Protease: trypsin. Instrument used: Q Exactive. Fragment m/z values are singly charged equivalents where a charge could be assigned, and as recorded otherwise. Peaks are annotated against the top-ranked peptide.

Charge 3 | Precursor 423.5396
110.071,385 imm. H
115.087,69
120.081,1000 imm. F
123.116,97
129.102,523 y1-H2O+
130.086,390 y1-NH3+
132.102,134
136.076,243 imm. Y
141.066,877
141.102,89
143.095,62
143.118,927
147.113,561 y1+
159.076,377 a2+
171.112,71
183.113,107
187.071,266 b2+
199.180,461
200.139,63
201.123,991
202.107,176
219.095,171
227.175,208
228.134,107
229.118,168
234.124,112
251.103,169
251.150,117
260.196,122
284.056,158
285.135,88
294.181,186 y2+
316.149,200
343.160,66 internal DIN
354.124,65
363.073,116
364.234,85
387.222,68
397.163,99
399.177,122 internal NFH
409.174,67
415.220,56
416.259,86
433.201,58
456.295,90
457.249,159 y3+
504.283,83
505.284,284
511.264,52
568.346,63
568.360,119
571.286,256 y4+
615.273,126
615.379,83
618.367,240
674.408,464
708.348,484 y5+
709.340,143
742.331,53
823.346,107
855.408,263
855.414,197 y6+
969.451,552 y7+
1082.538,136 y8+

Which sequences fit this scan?
- ADINFHNYFK [0.99]

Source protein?
Condensin complex subunit 2 (ncaph, A1L231), residues 450 to 459.

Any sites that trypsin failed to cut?
Missed sites: 0.

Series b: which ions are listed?
b2.

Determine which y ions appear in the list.
y1, y2, y3, y4, y5, y6, y7 and y8.